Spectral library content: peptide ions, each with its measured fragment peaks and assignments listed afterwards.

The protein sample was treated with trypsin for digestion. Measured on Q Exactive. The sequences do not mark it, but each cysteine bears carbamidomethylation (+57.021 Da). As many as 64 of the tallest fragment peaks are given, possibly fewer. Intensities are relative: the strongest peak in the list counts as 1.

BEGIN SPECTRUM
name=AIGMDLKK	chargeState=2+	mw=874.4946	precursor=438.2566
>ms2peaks
(113.071, 0.09)
(114.091, 0.02)
(129.103, 0.60) = y1-18
(130.086, 0.08) = y1-17
(147.113, 0.10) = y1
(157.134, 1.00) = a2
(159.114, 0.07)
(161.075, 0.04) = int. GM-28
(185.129, 0.08) = b2
(189.069, 0.09) = int. GM
(201.124, 0.06)
(242.151, 0.03) = b3
(242.186, 0.06) = int. LK
(250.950, 0.05)
(257.198, 0.03) = y2-18
(268.961, 0.06)
(275.208, 0.10) = y2
(304.096, 0.36) = int. GMD
(344.938, 0.05)
(362.948, 0.09)
(388.293, 0.04) = y3
(389.186, 0.04)
(444.003, 0.08)
(503.569, 0.03)
(543.596, 0.03)
(643.518, 0.03)
(691.381, 0.43) = y6
END SPECTRUM
Confidence: 0.99